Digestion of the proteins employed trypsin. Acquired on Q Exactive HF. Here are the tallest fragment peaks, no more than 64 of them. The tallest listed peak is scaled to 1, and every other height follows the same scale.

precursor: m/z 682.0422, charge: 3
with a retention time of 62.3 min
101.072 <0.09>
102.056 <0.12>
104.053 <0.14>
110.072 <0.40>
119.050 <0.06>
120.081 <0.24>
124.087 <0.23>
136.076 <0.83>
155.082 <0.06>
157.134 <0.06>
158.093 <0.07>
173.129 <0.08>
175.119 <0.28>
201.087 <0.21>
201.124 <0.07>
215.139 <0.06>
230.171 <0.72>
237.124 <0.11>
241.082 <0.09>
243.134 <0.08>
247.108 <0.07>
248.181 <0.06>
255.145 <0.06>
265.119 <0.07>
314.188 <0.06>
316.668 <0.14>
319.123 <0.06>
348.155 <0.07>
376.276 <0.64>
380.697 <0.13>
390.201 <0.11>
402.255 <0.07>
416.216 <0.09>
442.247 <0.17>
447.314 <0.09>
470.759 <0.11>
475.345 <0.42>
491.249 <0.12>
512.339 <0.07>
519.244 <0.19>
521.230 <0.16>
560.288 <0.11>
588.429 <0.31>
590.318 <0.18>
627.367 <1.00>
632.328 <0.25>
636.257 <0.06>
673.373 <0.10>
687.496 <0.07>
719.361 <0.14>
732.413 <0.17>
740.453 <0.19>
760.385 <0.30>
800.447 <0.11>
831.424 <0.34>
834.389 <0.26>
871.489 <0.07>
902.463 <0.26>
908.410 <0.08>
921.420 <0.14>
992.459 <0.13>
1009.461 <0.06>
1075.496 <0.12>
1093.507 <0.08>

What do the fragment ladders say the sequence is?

Precursor m/z 682.0422, charge 3+, neutral mass 2043.105 Da.

y ladder as read from the C-terminus, with water plus a proton (19.018) as the base:
y1 376.276: +357.258 = K(+229.16)
y2 475.345: +99.069 = V
y3 588.429: +113.084 = L/I
y4 687.496: +99.067 = V
From the last y ion up to MH+: 1356.62 = residues not identified by this step

b ladder from the N-terminus, baseline proton = 1.007:
b1 390.201: +389.194 = C(+57.02) with the terminal +229.16
b2 491.249: +101.048 = T
b3 590.318: +99.069 = V
b4 719.361: +129.043 = E
b5 834.389: +115.028 = D
b6 921.420: +87.031 = S
b7 992.459: +71.039 = A
b8 1093.507: +101.048 = T

Joining the ladders at b 1093.507 and y 687.496: 264.12 = a gap that could be T + Y

Combined: (tmt)-C(cam)TVEDSAT[264.12 Da]VLVK(tmt). These steps give only the mass of each gap. Any L could be I.

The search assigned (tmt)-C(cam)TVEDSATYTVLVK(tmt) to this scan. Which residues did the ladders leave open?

YT accounts for the 264.12 gap (calc. 264.111).
Total: 2043.096 Da calculated, 2043.105 Da from the precursor.

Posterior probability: 0.99
Assignments: 102.056 = E immonium; 136.076 = Y immonium; 230.171 = whole tag; 376.276 = y1; 390.201 = b1; 475.345 = y2; 491.249 = b2; 588.429 = y3; 590.318 = b3; 687.496 = y4; 719.361 = b4; 834.389 = b5; 921.420 = b6; 992.459 = b7; 1075.496 = b8-H2O; 1093.507 = b8